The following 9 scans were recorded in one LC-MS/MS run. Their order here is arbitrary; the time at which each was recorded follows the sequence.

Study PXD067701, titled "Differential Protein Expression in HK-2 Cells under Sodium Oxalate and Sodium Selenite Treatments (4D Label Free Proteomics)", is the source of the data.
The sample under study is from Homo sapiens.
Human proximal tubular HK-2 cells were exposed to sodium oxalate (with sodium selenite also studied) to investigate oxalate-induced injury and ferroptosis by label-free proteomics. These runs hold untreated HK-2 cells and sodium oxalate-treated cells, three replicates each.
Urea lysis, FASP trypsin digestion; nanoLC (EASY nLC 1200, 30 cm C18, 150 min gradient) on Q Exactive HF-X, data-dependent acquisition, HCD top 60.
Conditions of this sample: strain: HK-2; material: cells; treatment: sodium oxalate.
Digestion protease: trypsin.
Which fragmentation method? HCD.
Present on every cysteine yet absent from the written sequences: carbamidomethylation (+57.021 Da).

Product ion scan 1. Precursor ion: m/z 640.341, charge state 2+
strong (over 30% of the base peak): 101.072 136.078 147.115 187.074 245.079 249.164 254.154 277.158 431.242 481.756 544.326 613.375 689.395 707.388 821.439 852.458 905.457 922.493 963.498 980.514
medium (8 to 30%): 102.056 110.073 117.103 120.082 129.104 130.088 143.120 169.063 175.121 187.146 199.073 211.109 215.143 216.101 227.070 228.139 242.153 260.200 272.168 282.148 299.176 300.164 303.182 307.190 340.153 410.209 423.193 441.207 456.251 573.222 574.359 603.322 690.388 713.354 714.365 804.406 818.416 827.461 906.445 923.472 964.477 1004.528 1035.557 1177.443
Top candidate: EGIQYDNSILK (near certain, 99%)
Matched peaks: {"147.115": "y1", "260.200": "y2", "574.359": "y5", "689.395": "y6", "852.458": "y7", "980.514": "y8", "187.074": "b2", "300.164": "b3", "129.104": "y1-H2O", "130.088": "y1-NH3", "963.498": "y8-NH3", "481.756": "y8-H2O^2", "169.063": "b2-H2O", "282.148": "b3-H2O", "410.209": "b4-H2O", "102.056": "a1", "272.168": "a3", "299.176": "GIQ internal", "101.072": "imm(Q)", "136.078": "imm(Y)"}
Recorded at 36.6 min

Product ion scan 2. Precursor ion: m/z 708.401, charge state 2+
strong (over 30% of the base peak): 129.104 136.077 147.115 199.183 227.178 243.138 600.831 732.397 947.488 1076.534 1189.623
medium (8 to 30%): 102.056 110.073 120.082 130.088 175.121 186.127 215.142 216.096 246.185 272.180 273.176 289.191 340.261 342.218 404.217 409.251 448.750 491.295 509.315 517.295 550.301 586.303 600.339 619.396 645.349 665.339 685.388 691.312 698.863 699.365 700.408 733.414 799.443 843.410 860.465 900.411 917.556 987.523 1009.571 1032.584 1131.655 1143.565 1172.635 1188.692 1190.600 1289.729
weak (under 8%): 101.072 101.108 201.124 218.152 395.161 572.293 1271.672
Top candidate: LLLESQSQLDAAK (near certain, 99%)
Matched peaks: {"147.115": "y1", "218.152": "y2", "289.191": "y3", "404.217": "y4", "517.295": "y5", "732.397": "y7", "860.465": "y8", "947.488": "y9", "1076.534": "y10", "1189.623": "y11", "227.178": "b2", "340.261": "b3", "129.104": "y1-H2O", "130.088": "y1-NH3", "201.124": "y2-NH3", "586.303": "y11-H2O^2", "199.183": "a2", "101.072": "imm(Q)", "101.108": "imm(K)", "102.056": "imm(E)"}
Recorded at 35.3 min

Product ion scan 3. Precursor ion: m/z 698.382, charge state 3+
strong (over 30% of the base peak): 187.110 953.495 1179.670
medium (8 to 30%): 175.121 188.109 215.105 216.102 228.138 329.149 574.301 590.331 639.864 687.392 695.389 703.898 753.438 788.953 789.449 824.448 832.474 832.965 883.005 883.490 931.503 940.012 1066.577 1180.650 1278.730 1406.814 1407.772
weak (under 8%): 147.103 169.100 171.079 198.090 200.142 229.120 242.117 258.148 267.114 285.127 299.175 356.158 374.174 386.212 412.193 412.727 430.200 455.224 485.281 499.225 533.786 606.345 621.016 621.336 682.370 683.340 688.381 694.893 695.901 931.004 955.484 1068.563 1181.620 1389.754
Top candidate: DVNTSAVQVLIEHIGNLDR (near certain, 99%)
Matched peaks: {"175.121": "y1", "574.301": "y5", "687.392": "y6", "824.448": "y7", "412.727": "y7^2", "953.495": "y8", "1066.577": "y9", "533.786": "y9^2", "1179.670": "y10", "590.331": "y10^2", "1278.730": "y11", "639.864": "y11^2", "1406.814": "y12", "703.898": "y12^2", "753.438": "y13^2", "788.953": "y14^2", "832.474": "y15^2", "883.005": "y16^2", "940.012": "y17^2", "215.105": "b2", "329.149": "b3", "430.200": "b4", "386.212": "y3-NH3", "1389.754": "y12-NH3", "694.893": "y12-H2O^2", "695.389": "y12-NH3^2", "931.004": "y17-H2O^2", "931.503": "y17-NH3^2", "412.193": "b4-H2O", "499.225": "b5-H2O", "187.110": "a2", "198.090": "NT-H2O internal", "200.142": "VQ-CO internal", "216.102": "NT internal", "228.138": "VQ internal", "229.120": "LD internal", "258.148": "SAV internal", "267.114": "EH internal", "299.175": "AVQ internal", "374.174": "NTSA internal", "789.449": "y14^2 isotope"}
Recorded at 138.6 min

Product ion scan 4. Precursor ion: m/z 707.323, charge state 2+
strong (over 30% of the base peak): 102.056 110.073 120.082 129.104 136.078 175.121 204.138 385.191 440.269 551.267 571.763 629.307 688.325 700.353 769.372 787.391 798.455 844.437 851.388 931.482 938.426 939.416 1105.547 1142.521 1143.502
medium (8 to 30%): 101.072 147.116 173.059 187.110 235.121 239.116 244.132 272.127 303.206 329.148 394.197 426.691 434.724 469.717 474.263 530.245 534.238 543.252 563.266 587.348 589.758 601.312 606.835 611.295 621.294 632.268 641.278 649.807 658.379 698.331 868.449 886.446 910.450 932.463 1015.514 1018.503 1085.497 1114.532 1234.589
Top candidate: DGVGFSYHNFDR (near certain, 99%)
Matched peaks: {"175.121": "y1", "551.267": "y4", "688.325": "y5", "851.388": "y6", "938.426": "y7", "469.717": "y7^2", "1085.497": "y8", "543.252": "y8^2", "1142.521": "y9", "571.763": "y9^2", "621.294": "y10^2", "649.807": "y11^2", "173.059": "b2", "272.127": "b3", "329.148": "b4", "534.238": "y4-NH3", "244.132": "a3", "110.073": "imm(H)", "120.082": "imm(F)", "136.078": "imm(Y)"}
Recorded at 29.2 min

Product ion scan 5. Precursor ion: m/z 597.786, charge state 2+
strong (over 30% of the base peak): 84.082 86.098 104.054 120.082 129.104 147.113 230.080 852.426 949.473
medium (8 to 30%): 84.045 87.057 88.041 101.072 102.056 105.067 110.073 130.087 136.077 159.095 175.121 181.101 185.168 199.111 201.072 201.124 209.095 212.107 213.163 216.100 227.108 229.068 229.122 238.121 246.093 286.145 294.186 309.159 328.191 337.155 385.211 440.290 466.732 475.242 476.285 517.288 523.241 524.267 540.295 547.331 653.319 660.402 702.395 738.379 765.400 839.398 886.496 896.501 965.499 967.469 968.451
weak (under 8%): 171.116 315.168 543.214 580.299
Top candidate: MNPNTDDLFK (near certain, 99%)
Matched peaks: {"147.113": "y1", "294.186": "y2", "738.379": "y6", "852.426": "y7", "949.473": "y8", "475.242": "y8^2", "246.093": "b2", "129.104": "y1-H2O", "130.087": "y1-NH3", "466.732": "y8-NH3^2", "229.068": "b2-NH3", "543.214": "PNTDD internal", "84.082": "imm(K-NH3)", "86.098": "imm(L/I)", "87.057": "imm(N)", "88.041": "imm(D)", "104.054": "imm(M)", "120.082": "imm(F)"}
Recorded at 32.7 min

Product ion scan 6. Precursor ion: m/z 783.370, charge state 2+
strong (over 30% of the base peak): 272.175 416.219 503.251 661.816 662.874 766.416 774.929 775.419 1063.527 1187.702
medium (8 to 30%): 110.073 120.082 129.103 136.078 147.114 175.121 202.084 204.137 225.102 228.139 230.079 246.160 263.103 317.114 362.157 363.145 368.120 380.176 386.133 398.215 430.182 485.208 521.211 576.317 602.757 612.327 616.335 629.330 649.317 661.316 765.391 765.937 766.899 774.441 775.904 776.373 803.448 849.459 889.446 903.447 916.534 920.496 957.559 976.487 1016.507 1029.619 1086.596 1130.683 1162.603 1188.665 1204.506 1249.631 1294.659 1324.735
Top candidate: DNSSVSSLCISPDGK (near certain, 99%)
Matched peaks: {"147.114": "y1", "204.137": "y2", "416.219": "y4", "503.251": "y5", "616.335": "y6", "776.373": "y7", "889.446": "y8", "976.487": "y9", "1063.527": "y10", "1162.603": "y11", "1249.631": "y12", "230.079": "b2", "317.114": "b3", "129.103": "y1-H2O", "380.176": "y7-NH3^2", "386.133": "b4-H2O", "485.208": "b5-H2O", "202.084": "a2"}
Recorded at 30.5 min

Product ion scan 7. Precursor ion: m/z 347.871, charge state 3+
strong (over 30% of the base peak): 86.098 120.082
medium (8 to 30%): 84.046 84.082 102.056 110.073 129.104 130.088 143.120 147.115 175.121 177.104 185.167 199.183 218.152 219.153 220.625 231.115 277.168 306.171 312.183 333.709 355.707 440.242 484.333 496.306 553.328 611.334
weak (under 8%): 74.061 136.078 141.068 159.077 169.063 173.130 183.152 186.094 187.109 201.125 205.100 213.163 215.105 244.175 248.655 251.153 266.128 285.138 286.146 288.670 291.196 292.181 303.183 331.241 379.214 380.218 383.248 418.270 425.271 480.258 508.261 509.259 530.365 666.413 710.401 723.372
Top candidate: EFVLIHQR (near certain, 99%)
Matched peaks: {"175.121": "y1", "303.183": "y2", "440.242": "y3", "220.625": "y3^2", "553.328": "y4", "277.168": "y4^2", "666.413": "y5", "333.709": "y5^2", "383.248": "y6^2", "102.056": "a1", "185.167": "VL-CO internal", "213.163": "VL internal", "251.153": "IH internal", "266.128": "HQ internal", "379.214": "IHQ internal", "84.046": "imm(E-H2O)", "86.098": "imm(L/I)", "110.073": "imm(H)", "120.082": "imm(F)"}
Recorded at 25.8 min

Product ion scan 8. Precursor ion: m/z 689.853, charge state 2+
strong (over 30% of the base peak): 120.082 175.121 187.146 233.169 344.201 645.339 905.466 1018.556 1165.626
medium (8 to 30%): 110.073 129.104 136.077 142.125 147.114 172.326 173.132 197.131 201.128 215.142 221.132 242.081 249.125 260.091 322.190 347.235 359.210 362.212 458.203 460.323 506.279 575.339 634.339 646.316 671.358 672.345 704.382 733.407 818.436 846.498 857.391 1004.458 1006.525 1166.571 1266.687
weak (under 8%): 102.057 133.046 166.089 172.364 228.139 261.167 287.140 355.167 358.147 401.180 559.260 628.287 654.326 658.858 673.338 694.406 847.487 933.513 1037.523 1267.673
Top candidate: DGSLCLVQFPSR (near certain, 99%)
Matched peaks: {"175.121": "y1", "359.210": "y3", "506.279": "y4", "634.339": "y5", "733.407": "y6", "846.498": "y7", "1006.525": "y8", "260.091": "b3", "242.081": "b3-H2O", "355.167": "b4-H2O", "628.287": "b6-H2O", "120.082": "imm(F)", "133.046": "imm(C(cam))"}
Recorded at 71.8 min

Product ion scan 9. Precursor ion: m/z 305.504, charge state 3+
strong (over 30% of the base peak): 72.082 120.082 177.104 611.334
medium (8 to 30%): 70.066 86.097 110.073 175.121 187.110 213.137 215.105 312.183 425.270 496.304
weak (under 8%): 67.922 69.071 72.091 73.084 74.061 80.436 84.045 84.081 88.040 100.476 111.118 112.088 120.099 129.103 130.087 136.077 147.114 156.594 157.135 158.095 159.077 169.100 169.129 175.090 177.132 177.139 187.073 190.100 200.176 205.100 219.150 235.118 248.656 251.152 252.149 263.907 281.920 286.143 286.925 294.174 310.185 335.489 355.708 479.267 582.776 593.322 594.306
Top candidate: GFVDALHR (near certain, 99%)
Matched peaks: {"175.121": "y1", "312.183": "y2", "156.594": "y2^2", "425.270": "y3", "213.137": "y3^2", "496.304": "y4", "248.656": "y4^2", "611.334": "y5", "355.708": "y6^2", "205.100": "b2", "158.095": "y1-NH3", "593.322": "y5-H2O", "594.306": "y5-NH3", "177.104": "a2", "159.077": "DA-CO internal", "187.073": "DA internal", "187.110": "VD-CO internal", "215.105": "VD internal", "251.152": "LH internal", "286.143": "VDA internal", "72.082": "imm(V)", "86.097": "imm(L/I)", "88.040": "imm(D)", "110.073": "imm(H)", "112.088": "imm(R-NH3)", "120.082": "imm(F)", "73.084": "imm(V) isotope"}
Recorded at 23.0 min